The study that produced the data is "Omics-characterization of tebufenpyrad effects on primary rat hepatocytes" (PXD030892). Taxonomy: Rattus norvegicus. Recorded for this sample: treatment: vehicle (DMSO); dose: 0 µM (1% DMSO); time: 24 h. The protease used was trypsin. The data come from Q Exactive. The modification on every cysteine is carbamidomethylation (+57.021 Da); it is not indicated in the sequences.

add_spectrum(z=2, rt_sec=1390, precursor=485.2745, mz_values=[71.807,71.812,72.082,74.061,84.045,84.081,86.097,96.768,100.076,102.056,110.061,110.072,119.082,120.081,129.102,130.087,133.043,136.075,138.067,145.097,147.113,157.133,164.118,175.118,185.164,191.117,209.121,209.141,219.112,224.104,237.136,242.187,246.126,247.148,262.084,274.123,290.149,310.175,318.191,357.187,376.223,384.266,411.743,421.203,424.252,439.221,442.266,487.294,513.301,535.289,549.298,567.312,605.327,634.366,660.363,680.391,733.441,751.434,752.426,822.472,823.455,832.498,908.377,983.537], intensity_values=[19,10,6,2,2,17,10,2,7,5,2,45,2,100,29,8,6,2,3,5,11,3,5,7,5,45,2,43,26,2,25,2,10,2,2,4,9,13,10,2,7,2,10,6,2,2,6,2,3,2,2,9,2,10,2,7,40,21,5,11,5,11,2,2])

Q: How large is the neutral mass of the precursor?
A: M = (m/z − 1.00728) × 2 = 968.534 Da.

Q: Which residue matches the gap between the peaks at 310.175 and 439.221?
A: Observed 129.046, residue mass 129.043, matched to glutamate (E).

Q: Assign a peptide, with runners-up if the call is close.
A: FAALKEYK [0.99]

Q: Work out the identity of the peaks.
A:
F immonium	120.081
a2	191.117
y1-H2O	129.102
b2	219.112
y6	751.434
K-NH3 immonium	84.081
y2	310.175
y1	147.113
y7	822.472
L/I immonium	86.097
y7^2+	411.743
y4	567.312
b3	290.149
y1-NH3	130.087
y5	680.391
y6^2+	376.223
int(ALKE)	442.266
y3-H2O	421.203
E immonium	102.056
y3	439.221
E-H2O immonium	84.045
Y immonium	136.075
int(LK)	242.187
y4-H2O	549.298
b6	660.363

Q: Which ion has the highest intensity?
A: m/z 120.081 is due to F immonium, that is, the immonium ion of phenylalanine.

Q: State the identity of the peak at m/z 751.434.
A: It is y6 at m/z 751.434: the last 6 residues (ALKEYK), charge 1+.

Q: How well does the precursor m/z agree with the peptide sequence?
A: Taking 485.2738 as the calculated m/z, the error equals +1.4 ppm.

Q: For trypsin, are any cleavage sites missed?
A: The count is 1, after K5.